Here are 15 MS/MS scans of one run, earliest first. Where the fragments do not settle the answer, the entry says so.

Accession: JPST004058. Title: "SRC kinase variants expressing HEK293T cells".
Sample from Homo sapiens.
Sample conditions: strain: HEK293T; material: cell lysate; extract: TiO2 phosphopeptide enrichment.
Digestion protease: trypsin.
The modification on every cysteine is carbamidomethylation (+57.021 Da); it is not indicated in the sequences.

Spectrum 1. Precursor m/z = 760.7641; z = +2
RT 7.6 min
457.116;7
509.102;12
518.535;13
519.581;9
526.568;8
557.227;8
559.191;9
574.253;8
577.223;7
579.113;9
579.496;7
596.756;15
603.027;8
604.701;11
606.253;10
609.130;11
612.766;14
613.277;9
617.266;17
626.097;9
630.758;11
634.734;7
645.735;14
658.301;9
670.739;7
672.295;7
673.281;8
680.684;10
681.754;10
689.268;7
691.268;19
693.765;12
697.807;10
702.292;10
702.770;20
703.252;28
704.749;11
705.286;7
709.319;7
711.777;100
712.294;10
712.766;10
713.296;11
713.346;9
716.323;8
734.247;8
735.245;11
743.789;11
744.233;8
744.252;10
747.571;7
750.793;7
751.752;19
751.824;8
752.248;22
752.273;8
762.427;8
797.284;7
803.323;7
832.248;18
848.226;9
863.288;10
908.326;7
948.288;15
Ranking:
#1 DDY(+79.97)SRDDY(+79.97)RR (leaning)
#2 DDYS(+79.97)RDDY(+79.97)RR (doubtful)
From protein: Eukaryotic translation initiation factor 4B (EIF4B, P23588)
Peaks accounted for (top candidate): y3 at 574.253, y4 at 689.268, y8++ at 645.735, y9++ at 703.252, b6 at 832.248, y3-NH3 at 557.227, parent-H3PO4++ at 711.777, parent-H2O++ at 751.752, parent-NH3++ at 752.248

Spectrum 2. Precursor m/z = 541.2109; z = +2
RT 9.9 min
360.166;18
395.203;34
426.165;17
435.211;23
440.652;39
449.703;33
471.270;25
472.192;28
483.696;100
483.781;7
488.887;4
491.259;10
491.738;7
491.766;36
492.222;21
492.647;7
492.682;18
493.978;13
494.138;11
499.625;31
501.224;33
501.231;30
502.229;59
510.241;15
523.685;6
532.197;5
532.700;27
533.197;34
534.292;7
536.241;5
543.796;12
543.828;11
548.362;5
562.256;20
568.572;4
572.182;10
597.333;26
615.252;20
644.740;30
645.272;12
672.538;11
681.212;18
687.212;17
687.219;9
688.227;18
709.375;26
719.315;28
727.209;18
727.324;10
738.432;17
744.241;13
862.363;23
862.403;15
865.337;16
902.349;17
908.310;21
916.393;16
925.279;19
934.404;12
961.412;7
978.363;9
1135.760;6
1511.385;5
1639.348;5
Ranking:
#1 DGY(+79.97)RDGYR (tentative)
Peaks accounted for: y3 at 395.203, y7++ at 483.696, b4 at 572.182, b5 at 687.212, b6 at 744.241, b6-NH3 at 727.209, parent-H3PO4++ at 492.222, parent-H2O++ at 532.197, parent-NH3++ at 532.700, parent-NH3++ iso1 at 533.197

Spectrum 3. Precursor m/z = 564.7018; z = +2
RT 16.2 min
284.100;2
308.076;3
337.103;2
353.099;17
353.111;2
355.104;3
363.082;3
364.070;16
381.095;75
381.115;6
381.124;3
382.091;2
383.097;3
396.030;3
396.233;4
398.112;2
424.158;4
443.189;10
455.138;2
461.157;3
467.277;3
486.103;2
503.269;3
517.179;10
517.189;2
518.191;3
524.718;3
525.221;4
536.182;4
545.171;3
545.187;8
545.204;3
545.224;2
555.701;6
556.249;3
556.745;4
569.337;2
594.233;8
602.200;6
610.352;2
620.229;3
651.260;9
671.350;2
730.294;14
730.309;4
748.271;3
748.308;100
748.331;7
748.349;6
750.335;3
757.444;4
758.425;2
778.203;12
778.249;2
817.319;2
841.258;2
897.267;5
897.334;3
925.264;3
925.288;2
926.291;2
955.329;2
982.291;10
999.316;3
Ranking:
#1 Y(+79.97)HPGY(+79.97)FGK (confident)
Error: +1.0 ppm | From protein: Large ribosomal subunit protein uL15 (RPL27A, P46776)
Peaks accounted for: y4 at 594.233, y5 at 651.260, y6 at 748.308, y7++ at 443.189, b2 at 381.095, b5 at 778.203, b6 at 925.264, b7 at 982.291, b2-H2O at 363.082, a2 at 353.099, parent-H2O++ at 555.701, internal PGY(+79.97) at 398.112, internal PGY(+79.97)FG at 602.200

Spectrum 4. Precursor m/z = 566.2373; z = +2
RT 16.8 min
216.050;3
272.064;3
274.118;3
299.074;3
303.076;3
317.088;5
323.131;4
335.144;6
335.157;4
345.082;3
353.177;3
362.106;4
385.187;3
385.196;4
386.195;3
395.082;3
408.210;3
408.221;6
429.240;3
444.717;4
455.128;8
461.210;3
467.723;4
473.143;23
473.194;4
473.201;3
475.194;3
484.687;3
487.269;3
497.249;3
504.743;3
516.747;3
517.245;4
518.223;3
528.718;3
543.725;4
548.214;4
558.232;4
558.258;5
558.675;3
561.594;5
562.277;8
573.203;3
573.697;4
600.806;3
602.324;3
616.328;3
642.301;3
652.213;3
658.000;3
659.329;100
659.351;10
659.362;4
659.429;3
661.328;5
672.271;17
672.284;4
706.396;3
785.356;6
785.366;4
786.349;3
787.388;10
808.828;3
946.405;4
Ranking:
#1 Y(+79.97)TQPNICR (confident)
Error: +1.8 ppm | From protein: DNA replication licensing factor MCM6 (MCM6, Q14566)
Peaks accounted for: y4 at 562.277, y5 at 659.329, y6 at 787.388, y7++ at 444.717, b2 at 345.082, b3 at 473.143, y5-NH3 at 642.301, b3-H2O at 455.128, a2 at 317.088, parent-H3PO4++ at 517.245

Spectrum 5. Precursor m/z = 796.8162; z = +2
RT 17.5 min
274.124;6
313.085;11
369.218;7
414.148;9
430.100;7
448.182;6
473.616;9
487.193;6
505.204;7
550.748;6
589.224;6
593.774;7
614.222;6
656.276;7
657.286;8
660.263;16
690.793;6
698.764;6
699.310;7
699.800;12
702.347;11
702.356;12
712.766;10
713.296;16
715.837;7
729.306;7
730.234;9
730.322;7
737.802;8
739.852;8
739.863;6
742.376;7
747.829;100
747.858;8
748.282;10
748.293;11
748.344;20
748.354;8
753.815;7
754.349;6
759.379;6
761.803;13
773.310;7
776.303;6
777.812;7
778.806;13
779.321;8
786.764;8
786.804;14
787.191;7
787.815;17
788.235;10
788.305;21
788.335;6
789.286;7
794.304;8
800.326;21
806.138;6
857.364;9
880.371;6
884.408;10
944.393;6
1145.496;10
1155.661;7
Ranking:
#1 WSSSGSGSGSGSGS(+79.97)LGR (leaning)
#2 WSSSGSGSGSGS(+79.97)GSLGR (doubtful)
From protein: Palmitoyltransferase ZDHHC18 (ZDHHC18, Q9NUE0)
Peaks accounted for (top candidate): y6 at 656.276, y7 at 713.296, y8 at 800.326, y10 at 944.393, y15++ at 660.263, b4 at 448.182, b5 at 505.204, y8-H3PO4 at 702.356, y9-H3PO4 at 759.379, b5-H2O at 487.193, parent-H3PO4++ at 747.829, parent-H2O++ at 787.815, parent-NH3++ at 788.305

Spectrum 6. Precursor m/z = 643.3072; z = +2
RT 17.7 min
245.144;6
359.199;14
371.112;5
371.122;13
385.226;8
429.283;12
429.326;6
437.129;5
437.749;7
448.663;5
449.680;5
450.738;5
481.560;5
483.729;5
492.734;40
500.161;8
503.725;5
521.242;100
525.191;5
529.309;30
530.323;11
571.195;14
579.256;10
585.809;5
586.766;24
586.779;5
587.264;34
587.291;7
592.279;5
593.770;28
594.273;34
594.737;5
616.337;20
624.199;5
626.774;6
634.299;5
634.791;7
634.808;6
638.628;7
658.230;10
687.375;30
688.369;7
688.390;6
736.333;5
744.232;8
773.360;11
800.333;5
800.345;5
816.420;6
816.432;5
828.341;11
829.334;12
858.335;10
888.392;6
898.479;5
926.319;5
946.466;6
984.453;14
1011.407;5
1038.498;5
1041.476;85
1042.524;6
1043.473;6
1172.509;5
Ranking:
#1 IMGPNY(+79.97)TPGKK (confident)
Error: +4.7 ppm | From protein: Elongation factor 2 (EEF2, P13639)
Peaks accounted for: y4 at 429.283, y5 at 530.323, y6 at 773.360, y8 at 984.453, y8++ at 492.734, y9 at 1041.476, y9++ at 521.242, y10 at 1172.509, y10++ at 586.766, b9 at 1011.407, y8-H2O++ at 483.729, parent-H2O++ at 634.299, parent-NH3++ at 634.791, y10++ iso1 at 587.264

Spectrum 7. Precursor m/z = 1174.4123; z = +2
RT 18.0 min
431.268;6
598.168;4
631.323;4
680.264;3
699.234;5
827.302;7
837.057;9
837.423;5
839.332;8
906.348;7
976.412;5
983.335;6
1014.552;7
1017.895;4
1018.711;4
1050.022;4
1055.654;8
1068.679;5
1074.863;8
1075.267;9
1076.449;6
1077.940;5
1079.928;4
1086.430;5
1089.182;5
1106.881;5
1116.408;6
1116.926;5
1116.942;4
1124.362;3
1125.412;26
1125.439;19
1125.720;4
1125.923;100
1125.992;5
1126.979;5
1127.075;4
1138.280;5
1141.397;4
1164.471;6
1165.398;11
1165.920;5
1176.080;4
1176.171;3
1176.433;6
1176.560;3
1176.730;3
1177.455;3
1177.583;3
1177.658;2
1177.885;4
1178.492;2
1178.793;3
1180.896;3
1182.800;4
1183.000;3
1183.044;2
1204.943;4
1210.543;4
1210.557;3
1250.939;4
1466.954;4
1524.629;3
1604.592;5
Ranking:
#1 S(+79.97)LDSDES(+79.97)EDEEDDYQQKR (tentative)
#2 S(+79.97)LDS(+79.97)DESEDEEDDYQQKR (doubtful)
#3 SLDS(+79.97)DES(+79.97)EDEEDDYQQKR (doubtful)
Peaks accounted for (top candidate): y3 at 431.268, y6 at 837.423, y9 at 1210.543, b5 at 598.168, b9 at 1138.280, y12-NH3 at 1604.592, parent-H3PO4++ at 1125.412, parent-H2O++ at 1165.398

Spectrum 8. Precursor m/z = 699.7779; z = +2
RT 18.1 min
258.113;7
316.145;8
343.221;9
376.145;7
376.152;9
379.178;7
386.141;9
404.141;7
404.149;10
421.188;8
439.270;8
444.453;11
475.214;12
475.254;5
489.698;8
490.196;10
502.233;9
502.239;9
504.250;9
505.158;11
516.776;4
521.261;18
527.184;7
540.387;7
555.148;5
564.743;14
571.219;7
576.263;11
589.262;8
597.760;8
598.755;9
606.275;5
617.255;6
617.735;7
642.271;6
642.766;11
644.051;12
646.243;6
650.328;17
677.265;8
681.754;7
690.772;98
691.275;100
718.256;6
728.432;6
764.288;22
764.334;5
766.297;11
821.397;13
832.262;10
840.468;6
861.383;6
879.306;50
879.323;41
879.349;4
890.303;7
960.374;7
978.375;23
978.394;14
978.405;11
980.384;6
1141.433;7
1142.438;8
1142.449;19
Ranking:
#1 QEYVDY(+79.97)SESAK (confident)
Error: +1.7 ppm | From protein: H/ACA ribonucleoprotein complex subunit DKC1 (DKC1, O60832)
Peaks accounted for: y5 at 521.261, y6 at 764.288, y7 at 879.306, y8 at 978.375, y8++ at 489.698, y9 at 1141.433, y9++ at 571.219, b2 at 258.113, y8-H2O at 960.374, b3-NH3 at 404.149, b4-H2O at 502.233, b5-H2O at 617.255, parent-H2O++ at 690.772, parent-NH3++ at 691.275, y8++ iso1 at 490.196, y9 iso1 at 1142.438

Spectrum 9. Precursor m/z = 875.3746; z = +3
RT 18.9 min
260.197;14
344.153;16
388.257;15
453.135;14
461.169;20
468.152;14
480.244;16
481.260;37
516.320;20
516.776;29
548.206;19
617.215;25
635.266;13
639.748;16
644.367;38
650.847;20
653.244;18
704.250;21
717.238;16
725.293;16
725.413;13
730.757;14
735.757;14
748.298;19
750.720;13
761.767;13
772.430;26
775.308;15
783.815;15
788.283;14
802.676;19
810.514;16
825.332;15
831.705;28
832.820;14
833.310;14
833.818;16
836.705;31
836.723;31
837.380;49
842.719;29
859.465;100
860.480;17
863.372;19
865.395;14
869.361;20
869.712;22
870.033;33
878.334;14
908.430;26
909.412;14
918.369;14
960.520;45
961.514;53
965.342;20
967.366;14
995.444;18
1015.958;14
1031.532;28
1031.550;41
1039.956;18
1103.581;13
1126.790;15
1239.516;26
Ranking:
#1 MAEESSSSSSSSS(+79.97)PTAATSQQQQLK (tentative)
#2 MAEESSSSSSSS(+79.97)SPTAATSQQQQLK (doubtful)
#3 MAEESSSSSSS(+79.97)SSPTAATSQQQQLK (doubtful)
#4 MAEESSSSS(+79.97)SSSSPTAATSQQQQLK (doubtful)
Peaks accounted for (top candidate): y2 at 260.197, y3 at 388.257, y4 at 516.320, y5 at 644.367, y6 at 772.430, y7 at 859.465, y8 at 960.520, y9 at 1031.550, y12++ at 650.847, y19++ at 995.444, b4 at 461.169, b5 at 548.206, b6-H2O at 617.215, b7-H2O at 704.250, b9-H2O at 878.334, b10-H2O at 965.342, parent-H3PO4+++ at 842.719, parent-H2O+++ at 869.361, parent-NH3+++ at 869.712

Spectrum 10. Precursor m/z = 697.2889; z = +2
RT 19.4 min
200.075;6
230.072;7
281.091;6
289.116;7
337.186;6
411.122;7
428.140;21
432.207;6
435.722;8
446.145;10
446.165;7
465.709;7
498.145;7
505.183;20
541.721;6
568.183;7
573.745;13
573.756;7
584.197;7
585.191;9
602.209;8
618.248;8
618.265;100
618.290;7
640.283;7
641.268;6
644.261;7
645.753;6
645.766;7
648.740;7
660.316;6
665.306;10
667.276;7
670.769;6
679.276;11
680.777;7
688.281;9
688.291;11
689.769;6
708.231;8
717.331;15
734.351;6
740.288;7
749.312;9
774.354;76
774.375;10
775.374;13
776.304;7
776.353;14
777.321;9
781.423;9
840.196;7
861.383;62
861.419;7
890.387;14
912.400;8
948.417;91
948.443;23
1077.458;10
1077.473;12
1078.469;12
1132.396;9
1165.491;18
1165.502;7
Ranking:
#1 NDSESSGVLY(+79.97)SR (confident)
Error: +5.3 ppm | From protein: Cytokine receptor-like factor 3 (CRLF3, Q8IUI8)
Peaks accounted for: y3 at 505.183, y4 at 618.265, y5 at 717.331, y6 at 774.354, y7 at 861.383, y8 at 948.417, y9 at 1077.458, b4 at 446.145, b8 at 776.304, y8-H2O++ at 465.709, y10-H2O++ at 573.745, b4-H2O at 428.140, b6-H2O at 602.209, a3 at 289.116, parent-H2O++ at 688.281, y9 iso1 at 1078.469

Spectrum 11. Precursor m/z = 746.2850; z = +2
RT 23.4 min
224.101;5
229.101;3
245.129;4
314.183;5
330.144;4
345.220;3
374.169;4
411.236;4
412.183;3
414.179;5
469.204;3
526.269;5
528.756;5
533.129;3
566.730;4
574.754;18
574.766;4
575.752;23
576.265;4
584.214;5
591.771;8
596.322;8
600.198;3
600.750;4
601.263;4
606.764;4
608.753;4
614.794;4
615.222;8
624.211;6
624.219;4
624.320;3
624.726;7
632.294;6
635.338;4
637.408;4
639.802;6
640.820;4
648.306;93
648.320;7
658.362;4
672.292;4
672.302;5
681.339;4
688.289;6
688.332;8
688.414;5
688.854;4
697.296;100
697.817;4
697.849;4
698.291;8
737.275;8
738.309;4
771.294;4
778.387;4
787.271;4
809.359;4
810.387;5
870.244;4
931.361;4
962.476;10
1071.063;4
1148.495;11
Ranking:
#1 LMELHGEGS(+79.97)S(+79.97)SGK (doubtful)
#2 LMELHGEGS(+79.97)SS(+79.97)GK (doubtful)
#3 LMELHGEGSS(+79.97)S(+79.97)GK (doubtful)
From protein: Small ribosomal subunit protein eS1 (RPS3A, P61247)
Peaks accounted for (top candidate): y11++ at 624.219, b2 at 245.129, b3 at 374.169, b5 at 624.320, b6 at 681.339, b7 at 810.387, y6-H3PO4 at 584.214, y11-H2O++ at 615.222, a5 at 596.322, parent-H3PO4++ at 697.296, parent-H2O++ at 737.275

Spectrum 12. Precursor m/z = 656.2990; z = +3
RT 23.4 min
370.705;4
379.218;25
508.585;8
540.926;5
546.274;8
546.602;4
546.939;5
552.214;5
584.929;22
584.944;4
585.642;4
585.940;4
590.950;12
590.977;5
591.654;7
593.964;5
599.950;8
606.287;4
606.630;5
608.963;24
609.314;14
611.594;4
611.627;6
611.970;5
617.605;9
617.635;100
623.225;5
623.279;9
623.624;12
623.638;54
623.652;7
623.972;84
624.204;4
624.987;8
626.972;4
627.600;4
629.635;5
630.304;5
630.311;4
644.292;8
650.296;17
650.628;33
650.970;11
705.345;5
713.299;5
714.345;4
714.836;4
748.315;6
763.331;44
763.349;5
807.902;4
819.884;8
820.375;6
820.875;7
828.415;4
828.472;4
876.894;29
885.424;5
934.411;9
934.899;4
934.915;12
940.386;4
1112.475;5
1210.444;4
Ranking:
#1 VDNLTY(+79.97)RTS(+79.97)PDTLRR (tentative)
#2 VDNLTY(+79.97)RT(+79.97)SPDTLRR (doubtful)
#3 VDNLTYRT(+79.97)S(+79.97)PDTLRR (doubtful)
#4 VDNLTY(+79.97)RTSPDT(+79.97)LRR (doubtful)
Peaks accounted for (top candidate): y6++ at 379.218, y11++ at 763.331, y12++ at 819.884, y13++ at 876.894, y13+++ at 584.929, y14++ at 934.411, b9 at 1210.444, y6-NH3++ at 370.705, y11-H3PO4++ at 714.345, y14-H3PO4++ at 885.424, b9-H3PO4 at 1112.475, b12-H3PO4++ at 713.299, parent-H3PO4+++ at 623.638, parent-H2O+++ at 650.296, parent-NH3+++ at 650.628, parent-H3PO4+++ iso1 at 623.972, y14++ iso1 at 934.915

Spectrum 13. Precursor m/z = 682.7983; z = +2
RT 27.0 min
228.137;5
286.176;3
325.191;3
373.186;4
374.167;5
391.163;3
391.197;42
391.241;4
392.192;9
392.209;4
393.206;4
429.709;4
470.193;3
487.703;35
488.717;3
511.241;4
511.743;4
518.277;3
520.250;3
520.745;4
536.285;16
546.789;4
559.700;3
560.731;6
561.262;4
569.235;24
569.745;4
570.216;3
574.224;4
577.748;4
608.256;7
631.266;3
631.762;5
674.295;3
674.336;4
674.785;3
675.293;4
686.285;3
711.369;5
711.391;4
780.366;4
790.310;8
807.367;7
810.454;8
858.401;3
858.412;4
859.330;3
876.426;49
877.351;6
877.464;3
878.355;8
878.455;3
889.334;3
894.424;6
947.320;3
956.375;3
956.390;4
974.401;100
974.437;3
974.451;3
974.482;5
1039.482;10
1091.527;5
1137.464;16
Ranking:
#1 NLYPSSS(+79.97)PYTR (fairly confident)
#2 NLYPSS(+79.97)SPYTR (doubtful)
Error: +0.8 ppm | From protein: Protein SGT1 homolog (SUGT1, Q9Y2Z0)
Peaks accounted for (top candidate): y4 at 536.285, y6 at 790.310, y7 at 877.351, y8 at 974.401, y8++ at 487.703, y9 at 1137.464, y9++ at 569.235, b2 at 228.137, b3 at 391.197, y4-H2O at 518.277, y7-H2O at 859.330, y8-H3PO4 at 876.426, y8-H2O at 956.390, y9-H3PO4 at 1039.482, y9-H3PO4++ at 520.250, b3-H2O at 373.186, b3-NH3 at 374.167, parent-NH3++ at 674.295

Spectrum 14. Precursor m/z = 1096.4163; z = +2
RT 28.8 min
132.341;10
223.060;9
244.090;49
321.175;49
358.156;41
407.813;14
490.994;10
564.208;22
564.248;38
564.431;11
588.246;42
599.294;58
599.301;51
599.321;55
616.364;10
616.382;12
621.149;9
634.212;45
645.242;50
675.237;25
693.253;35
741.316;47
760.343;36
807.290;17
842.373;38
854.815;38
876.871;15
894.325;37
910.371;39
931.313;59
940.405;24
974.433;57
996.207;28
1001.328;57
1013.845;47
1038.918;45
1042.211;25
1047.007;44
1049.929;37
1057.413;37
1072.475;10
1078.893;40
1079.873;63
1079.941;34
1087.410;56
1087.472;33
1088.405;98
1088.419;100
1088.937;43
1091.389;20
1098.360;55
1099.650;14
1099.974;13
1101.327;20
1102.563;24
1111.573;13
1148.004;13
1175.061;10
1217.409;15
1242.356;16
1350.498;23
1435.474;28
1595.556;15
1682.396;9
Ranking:
#1 EDQLLCTDCYSNEY(+79.97)SSK (fairly confident)
Error: +2.6 ppm | From protein: Four and a half LIM domains protein 2 (FHL2, Q14192)
Peaks accounted for: y3 at 321.175, y4 at 564.208, y5 at 693.253, y6 at 807.290, y7 at 894.325, y9 at 1217.409, b5 at 599.301, y5-H2O at 675.237, b6-H2O at 741.316, b7-H2O at 842.373, parent-H2O++ at 1087.410

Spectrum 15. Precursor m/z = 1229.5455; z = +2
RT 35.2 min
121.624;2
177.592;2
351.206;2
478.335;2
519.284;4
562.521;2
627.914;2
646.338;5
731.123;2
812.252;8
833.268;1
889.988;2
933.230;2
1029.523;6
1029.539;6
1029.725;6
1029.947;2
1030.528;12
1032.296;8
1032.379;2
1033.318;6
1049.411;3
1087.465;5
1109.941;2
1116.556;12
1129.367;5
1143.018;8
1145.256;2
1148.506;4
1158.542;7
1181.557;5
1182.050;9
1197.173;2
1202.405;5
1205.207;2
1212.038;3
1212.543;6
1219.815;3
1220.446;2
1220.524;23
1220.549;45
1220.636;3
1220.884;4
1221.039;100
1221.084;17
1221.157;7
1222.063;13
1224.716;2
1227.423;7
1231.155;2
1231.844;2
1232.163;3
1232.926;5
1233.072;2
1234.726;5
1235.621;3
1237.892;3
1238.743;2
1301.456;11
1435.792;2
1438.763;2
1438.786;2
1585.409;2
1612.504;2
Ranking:
#1 ETTY(+79.97)Y(+79.97)DVLGVKPNATQEELK (fairly confident)
Error: +0.4 ppm | From protein: DnaJ homolog subfamily A member 1 (DNAJA1, P31689)
Peaks accounted for: y5 at 646.338, y9 at 1029.523, b6 at 933.230, b7 at 1032.296, b9 at 1202.405, b10 at 1301.456, parent-H2O++ at 1220.549, parent-NH3++ at 1221.039